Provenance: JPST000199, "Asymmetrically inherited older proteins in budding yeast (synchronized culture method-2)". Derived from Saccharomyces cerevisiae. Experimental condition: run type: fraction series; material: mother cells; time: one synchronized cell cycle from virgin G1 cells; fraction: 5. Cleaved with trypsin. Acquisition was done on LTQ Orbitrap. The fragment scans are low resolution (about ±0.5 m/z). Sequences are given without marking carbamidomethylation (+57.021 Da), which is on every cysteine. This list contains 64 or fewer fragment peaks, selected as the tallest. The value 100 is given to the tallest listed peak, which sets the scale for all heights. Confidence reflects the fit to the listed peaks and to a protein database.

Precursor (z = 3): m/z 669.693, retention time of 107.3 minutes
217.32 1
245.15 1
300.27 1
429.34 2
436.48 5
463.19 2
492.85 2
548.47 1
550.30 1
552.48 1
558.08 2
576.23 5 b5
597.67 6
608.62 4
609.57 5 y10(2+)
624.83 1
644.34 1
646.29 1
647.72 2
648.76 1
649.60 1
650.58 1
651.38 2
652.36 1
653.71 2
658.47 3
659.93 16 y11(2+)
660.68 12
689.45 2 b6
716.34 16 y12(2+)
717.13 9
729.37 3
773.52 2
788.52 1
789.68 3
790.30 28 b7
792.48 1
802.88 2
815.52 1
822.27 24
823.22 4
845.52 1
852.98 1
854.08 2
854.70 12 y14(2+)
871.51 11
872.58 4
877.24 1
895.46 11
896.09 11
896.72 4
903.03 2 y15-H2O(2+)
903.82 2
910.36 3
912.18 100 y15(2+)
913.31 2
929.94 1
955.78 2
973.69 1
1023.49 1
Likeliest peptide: AIDEFITNLIPVYAEHR[Label:13C(6)]
How sure: 99%
Not ruled out: none found
Modifications: a heavy SILAC label on R17 | Chemical formula: C86[13C]6H141N23O27 | Calculated monoisotopic mass: 2006.0569 Da | Share of listed intensity explained: 53% | Bond coverage: 5 of 16 | From protein: ISWI one complex protein 2 (IOC2, Q12072) | Position in protein: 334-350 | Protein's organism: Saccharomyces cerevisiae | Precursor neutral mass: 2006.057 Da